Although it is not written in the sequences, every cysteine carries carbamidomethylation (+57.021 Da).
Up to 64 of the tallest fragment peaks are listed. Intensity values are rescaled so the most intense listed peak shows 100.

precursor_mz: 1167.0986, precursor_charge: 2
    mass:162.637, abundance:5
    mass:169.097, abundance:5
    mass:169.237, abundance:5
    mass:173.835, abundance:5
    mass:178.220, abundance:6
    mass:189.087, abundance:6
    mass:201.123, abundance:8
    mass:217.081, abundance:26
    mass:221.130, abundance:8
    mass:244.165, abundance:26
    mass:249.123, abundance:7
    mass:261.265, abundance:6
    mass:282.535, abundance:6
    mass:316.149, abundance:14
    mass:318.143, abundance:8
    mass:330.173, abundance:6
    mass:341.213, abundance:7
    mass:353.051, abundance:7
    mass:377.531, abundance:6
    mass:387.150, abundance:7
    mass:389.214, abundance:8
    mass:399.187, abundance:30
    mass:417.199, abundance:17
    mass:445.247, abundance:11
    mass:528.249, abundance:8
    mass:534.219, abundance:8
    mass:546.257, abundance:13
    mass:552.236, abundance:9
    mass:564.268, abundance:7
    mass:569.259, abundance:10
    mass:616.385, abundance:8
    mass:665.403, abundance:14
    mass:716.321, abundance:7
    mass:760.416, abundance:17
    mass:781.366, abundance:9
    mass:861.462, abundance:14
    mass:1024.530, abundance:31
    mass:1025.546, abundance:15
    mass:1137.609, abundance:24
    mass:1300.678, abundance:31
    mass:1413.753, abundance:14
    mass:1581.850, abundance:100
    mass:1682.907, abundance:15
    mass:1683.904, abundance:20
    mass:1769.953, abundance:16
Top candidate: SEVTFSTPALYIYTSGTTGLPK - 99%
Modifications: none; Chemical formula: C107H165N23O35; Precursor error: -0.5 ppm; Matched intensity: 73%; Bond coverage: 13 of 21; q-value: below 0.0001; Protein match: Long-chain fatty acid transport protein 2 (SLC27A2, O14975); Residues whose order the peaks leave open: S1-E2, P8-A9, S15-L20, P21-K22
Explained peaks: 169.10 int PA, 189.09 a_2, 201.12 int VT, 217.08 b_2, 221.13 int TF-CO, 244.17 y_2, 249.12 int TF, 316.15 b_3, 399.19 b_4-H2O, 417.20 b_4, 445.25 int PALY, 546.26 b_5-H2O, 564.27 b_5, 760.42 y_8, 861.46 y_9, 1024.53 y_10, 1137.61 y_11, 1300.68 y_12, 1413.75 y_13, 1581.85 y_15, 1682.91 y_16, 1683.90 y_16 isotope, 1769.95 y_17

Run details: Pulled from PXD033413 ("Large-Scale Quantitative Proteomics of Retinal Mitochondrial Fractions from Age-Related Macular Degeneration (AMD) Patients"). The sample material stems from Homo sapiens. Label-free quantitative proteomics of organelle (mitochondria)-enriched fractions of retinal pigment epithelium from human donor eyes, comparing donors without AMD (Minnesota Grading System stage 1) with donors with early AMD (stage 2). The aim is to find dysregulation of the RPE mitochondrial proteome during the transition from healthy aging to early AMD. The sample: material: retinal pigment epithelium, organelle-enriched fraction; clinical group: early AMD (Minnesota Grading System stage 2). Protease: trypsin. Tandem mass spectra were obtained on Orbitrap Fusion Lumos.